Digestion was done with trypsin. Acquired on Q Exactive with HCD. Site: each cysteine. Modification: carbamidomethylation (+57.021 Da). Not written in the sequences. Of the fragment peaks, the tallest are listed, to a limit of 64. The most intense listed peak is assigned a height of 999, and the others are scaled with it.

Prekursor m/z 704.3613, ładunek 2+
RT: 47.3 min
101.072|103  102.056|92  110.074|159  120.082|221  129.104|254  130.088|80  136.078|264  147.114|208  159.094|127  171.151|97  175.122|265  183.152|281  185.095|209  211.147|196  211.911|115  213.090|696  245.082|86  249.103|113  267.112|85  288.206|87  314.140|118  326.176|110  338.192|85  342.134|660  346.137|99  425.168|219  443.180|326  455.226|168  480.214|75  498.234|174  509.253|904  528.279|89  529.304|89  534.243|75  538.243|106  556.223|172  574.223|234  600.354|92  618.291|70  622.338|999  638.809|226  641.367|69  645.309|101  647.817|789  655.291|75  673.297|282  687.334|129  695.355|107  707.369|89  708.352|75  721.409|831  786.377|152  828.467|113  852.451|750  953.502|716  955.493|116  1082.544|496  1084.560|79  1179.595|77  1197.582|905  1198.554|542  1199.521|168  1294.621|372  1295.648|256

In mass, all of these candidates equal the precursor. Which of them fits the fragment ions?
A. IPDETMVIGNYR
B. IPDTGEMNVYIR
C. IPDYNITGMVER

A, i.e. IPDETMVIGNYR. For the b and y ions, the match counts are 12 for A, 7 for B and 6 for C.

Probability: 99%
Ions assigned: {"imm E": 102.06, "imm Y": 136.08, "y1": 175.12, "a2": 183.15, "internal PD-CO": 185.10, "b2": 211.15, "internal PD": 213.09, "internal DE": 245.08, "b3": 326.18, "internal PDE": 342.13, "internal PDET": 443.18, "y4": 509.25, "internal PDETM": 574.22, "y5": 622.34, "y11-H2O²⁺": 638.81, "y11²⁺": 647.82, "internal PDETMV": 673.30, "p-H2O²⁺": 695.36, "y6": 721.41, "b7": 786.38, "y7": 852.45, "y8": 953.50, "y9": 1082.54, "y10": 1197.58, "y11": 1294.62}